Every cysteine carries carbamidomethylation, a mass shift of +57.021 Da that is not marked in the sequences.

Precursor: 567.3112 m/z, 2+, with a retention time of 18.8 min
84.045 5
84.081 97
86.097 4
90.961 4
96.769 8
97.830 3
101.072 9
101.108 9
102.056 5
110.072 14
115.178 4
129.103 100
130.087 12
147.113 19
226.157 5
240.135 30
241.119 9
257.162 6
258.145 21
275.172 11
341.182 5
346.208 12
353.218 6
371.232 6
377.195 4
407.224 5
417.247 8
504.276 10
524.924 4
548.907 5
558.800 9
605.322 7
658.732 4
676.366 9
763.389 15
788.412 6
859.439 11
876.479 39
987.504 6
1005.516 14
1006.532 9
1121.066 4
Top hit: KELSATSAAQK, 0.99
Calculated mass: 1132.6088 Da
Precursor mass error: -0.8 ppm
Measured neutral mass: 1132.608 Da
Peptide ends: one end was not made by the enzyme
Labelled peaks: 84.05 E-H2O immonium; 84.08 K-NH3 immonium; 86.10 L/I immonium; 101.07 Q immonium; 101.11 a_1; 102.06 E immonium; 129.10 y_1-H2O; 130.09 y_1-NH3; 147.11 y_1; 240.14 b_2-H2O; 241.12 b_2-NH3; 257.16 y_2-H2O; 258.15 b_2; 275.17 y_2; 346.21 y_3; 353.22 b_3-H2O; 371.23 b_3; 417.25 y_4; 504.28 y_5; 558.80 precursor-NH3++; 605.32 y_6; 676.37 y_7; 763.39 y_8; 788.41 b_8; 859.44 b_9; 876.48 y_9; 987.50 b_10; 1005.52 y_10

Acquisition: Conditions of this sample: extract: ammonium bicarbonate protein extract, tryptic digest. Protease used: trypsin. Mass spectrometer Q Exactive, fragmentation HCD.